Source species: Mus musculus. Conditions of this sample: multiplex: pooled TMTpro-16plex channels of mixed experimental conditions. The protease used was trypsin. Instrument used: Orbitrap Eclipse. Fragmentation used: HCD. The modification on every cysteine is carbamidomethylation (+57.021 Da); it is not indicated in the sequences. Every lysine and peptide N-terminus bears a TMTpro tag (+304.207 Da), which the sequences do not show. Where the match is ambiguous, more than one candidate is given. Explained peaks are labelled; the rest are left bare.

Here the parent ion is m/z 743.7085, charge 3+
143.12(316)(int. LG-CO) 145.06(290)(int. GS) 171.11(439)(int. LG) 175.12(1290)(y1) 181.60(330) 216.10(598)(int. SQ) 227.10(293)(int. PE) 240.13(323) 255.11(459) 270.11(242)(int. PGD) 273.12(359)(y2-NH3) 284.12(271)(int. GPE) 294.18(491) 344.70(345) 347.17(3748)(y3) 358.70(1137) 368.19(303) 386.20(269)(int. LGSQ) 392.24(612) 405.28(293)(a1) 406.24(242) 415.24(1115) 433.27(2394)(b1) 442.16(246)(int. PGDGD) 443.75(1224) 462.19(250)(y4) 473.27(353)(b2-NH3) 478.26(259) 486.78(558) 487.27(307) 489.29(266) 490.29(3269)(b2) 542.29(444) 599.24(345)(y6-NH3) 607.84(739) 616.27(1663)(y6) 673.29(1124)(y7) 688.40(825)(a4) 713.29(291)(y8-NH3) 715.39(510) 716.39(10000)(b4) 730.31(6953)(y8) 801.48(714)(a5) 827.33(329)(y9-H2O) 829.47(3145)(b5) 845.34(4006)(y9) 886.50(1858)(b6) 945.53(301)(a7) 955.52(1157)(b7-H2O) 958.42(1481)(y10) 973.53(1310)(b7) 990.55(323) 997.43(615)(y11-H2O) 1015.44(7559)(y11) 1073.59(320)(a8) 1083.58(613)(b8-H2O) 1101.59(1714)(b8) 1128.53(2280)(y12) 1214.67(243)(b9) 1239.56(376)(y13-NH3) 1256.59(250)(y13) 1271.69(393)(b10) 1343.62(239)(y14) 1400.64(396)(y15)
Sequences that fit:
- QGPELGSQLGLDGGPGDGDR	secure, 99%
Modifications: only the fixed ones | Chemical formula: C86[13C]7H150N26[15N]2O35 | Share of listed intensity explained: 87% | Protein: Enhancer of mRNA-decapping protein 4 (Edc4, Q3UJB9) | Measured neutral mass: 2228.104 Da | Residues whose order the peaks leave open: P3-E4, P15-G16, G18-D19